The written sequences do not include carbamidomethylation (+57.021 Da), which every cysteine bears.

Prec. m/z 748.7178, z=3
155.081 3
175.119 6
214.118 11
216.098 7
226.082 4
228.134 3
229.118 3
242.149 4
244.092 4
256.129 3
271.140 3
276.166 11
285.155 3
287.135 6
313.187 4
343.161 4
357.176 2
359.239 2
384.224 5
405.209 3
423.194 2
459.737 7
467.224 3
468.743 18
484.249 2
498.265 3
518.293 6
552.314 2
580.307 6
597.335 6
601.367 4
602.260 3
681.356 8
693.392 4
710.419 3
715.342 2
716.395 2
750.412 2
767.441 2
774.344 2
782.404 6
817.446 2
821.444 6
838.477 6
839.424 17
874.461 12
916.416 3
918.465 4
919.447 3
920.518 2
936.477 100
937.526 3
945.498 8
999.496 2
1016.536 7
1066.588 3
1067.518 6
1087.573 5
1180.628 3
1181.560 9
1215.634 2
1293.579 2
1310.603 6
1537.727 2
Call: SQAMGEAVAALQAAAGTDLEALR
Estimated confidence: 0.99
Other possibilities: none close
Modified residues: none
Chemical formula: C93H158N28O34S
Calculated mass: 2243.1216 Da
Precursor mass error: +4.4 ppm
Matched intensity: 17%
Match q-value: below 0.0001
Protein: Cytochrome c-554 (cycF, Q5LRM6)
Position in protein: 115-137
Peak assignments:
| m/z | ion |
|---|---|
| 175.119 | y1+ |
| 359.239 | y3+ |
| 601.367 | y5+ |
| 716.395 | y6+ |
| 817.446 | y7+ |
| 874.461 | y8+ |
| 945.498 | y9+ |
| 1016.536 | y10+ |
| 1087.573 | y11+ |
| 1215.634 | y12+ |
| 216.098 | b2+ |
| 287.135 | b3+ |
| 774.344 | b8+ |
| 916.416 | b10+ |

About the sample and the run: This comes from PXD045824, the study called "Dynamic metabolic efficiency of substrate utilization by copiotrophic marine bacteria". Species listed for the study: Alteromonas macleodii and Ruegeria pomeroyi DSS-3. The sample: strain: DSS-3; material: cells; medium: glucose + acetate. Digested with trypsin. Recorded on Orbitrap Fusion.